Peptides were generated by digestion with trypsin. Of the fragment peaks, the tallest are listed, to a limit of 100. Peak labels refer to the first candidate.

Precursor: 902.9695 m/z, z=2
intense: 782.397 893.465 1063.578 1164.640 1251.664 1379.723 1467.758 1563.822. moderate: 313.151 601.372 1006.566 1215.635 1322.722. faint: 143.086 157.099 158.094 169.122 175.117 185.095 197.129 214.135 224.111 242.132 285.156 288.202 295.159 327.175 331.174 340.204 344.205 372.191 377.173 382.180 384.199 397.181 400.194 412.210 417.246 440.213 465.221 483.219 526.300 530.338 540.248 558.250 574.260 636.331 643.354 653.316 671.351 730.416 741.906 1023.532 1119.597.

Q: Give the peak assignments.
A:
175.117 y1
288.202 y2
417.246 y3
530.338 y4
601.372 y5
730.416 y6
893.465 y7
1006.566 y8
1063.578 y9
1164.640 y10
1251.664 y11
1379.723 y13
1563.822 y15
782.397 y15++
158.094 y1-NH3
157.099 int(PS-CO)
185.095 int(PS)
197.129 int(VP)
313.151 int(PSGA)

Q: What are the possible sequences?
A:
1. AAVPSGASTGIYEAIELR | 0.99

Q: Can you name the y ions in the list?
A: y1, y2, y3, y4, y5, y6, y7, y8, y9, y10, y11, y13 and y15.

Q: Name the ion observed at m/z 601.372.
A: Identity of m/z 601.372: y5 - the last 5 residues (AIELR), charge 1+.